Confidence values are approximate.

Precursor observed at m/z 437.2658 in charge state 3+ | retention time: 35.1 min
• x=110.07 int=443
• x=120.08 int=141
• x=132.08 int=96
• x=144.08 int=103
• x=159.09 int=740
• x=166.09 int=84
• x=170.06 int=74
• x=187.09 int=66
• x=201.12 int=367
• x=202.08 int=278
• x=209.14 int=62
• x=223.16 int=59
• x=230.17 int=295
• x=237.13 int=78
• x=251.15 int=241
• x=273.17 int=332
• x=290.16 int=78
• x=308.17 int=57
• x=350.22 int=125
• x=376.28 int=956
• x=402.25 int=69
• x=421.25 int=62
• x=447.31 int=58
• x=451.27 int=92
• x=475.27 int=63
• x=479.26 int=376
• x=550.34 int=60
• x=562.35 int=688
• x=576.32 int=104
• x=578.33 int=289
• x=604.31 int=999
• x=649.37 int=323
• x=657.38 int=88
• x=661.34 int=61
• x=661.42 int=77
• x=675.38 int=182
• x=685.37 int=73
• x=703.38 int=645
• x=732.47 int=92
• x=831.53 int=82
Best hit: DILHVAVWK(tmt), almost certain
Mods: a TMT 6/10/11-plex tag on K9
Chemical formula: C60[13C]4H101N14[15N]O14
Calculated mass: 1308.7757 Da
Error: -0.1 ppm
Explained intensity: 64%
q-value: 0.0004
Ion assignments:
| m/z | ion |
|---|---|
| 376.28 | y1 |
| 159.09 | imm. W |
| 562.35 | y2 |
| 110.07 | imm. H |
| 479.26 | b4 |
| 201.12 | a2 |
| 273.17 | y2-NH3++ |
| 649.37 | b6 |
| 230.17 | tag ion |
| 578.33 | b5 |
| 251.15 | int(LH) |
| 350.22 | int(LHV) |
| 451.27 | a4 |
| 732.47 | y4 |
| 831.53 | y5 |
| 237.13 | int(HV) |
| 661.42 | y3 |
| 209.14 | int(HV-CO) |
| 421.25 | int(LHVA) |
| 550.34 | a5 |
| 223.16 | int(LH-CO) |
| 308.17 | int(HVA) |

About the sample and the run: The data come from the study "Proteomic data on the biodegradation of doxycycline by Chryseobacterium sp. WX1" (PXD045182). Species: Chryseobacterium sp. P567. Sample conditions: strain: WX1; material: cells; time: 24 h; medium: doxycycline degradation medium. Peptides were produced with trypsin as the protease. The mass spectrometer used was Orbitrap Exploris 480, with HCD as the fragmentation method.